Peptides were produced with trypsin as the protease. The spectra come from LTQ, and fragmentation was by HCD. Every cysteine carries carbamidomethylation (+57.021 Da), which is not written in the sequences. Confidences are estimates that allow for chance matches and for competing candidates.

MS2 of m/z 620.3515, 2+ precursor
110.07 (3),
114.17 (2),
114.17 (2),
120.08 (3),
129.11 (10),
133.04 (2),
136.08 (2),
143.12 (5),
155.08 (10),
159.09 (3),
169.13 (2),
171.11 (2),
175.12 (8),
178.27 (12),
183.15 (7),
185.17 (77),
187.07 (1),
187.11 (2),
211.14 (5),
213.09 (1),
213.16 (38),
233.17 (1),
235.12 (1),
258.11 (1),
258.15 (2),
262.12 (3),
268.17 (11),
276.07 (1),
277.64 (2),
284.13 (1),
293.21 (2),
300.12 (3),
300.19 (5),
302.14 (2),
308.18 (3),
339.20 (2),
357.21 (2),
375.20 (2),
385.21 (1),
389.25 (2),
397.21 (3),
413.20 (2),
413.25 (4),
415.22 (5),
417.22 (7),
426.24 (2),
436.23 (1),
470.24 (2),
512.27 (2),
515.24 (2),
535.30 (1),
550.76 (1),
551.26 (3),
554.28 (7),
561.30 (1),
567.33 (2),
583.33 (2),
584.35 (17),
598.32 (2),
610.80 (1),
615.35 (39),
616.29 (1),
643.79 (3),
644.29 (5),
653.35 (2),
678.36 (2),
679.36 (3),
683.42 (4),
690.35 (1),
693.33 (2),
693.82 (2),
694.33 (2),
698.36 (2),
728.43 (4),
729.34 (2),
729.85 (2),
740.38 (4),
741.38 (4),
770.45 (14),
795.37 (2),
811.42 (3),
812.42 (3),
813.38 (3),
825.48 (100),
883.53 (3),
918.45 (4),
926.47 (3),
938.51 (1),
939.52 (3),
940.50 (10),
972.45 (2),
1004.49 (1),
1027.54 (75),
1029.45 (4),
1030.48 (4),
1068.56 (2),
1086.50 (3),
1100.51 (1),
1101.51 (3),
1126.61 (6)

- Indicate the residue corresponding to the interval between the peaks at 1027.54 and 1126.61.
  Observed difference: 99.07. Matching residue: valine (V). Residue mass: 99.07.

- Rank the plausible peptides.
  IVSDPIPELTR (0.99)

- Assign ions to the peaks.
  y1+ 175.12 | internal PI-CO 183.15 | a2+ 185.17 | internal VS 187.11 | internal PI 211.14 | internal DP 213.09 | b2+ 213.16 | internal VSD-H2O 284.13 | internal SDP 300.12 | b3+ 300.19 | internal VSD 302.14 | y5++ 308.18 | y3+ 389.25 | b4-H2O+ 397.21 | internal SDPI 413.20 | y7++ 413.25 | b4+ 415.22 | b5+ 512.27 | y5-NH3+ 598.32 | y5+ 615.35 | y6+ 728.43 | y7+ 825.48 | y8+ 940.50 | y9+ 1027.54 | y10+ 1126.61

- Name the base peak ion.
  Ion: y7+. m/z: 825.48. Corresponds to the last 7 residues (PIPELTR), charge 1+.

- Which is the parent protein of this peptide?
  Pyrimidine reductase protein (Dihydrofolate reductase family) (RHE_CH00552, Q2KCR6), residues 98 to 108.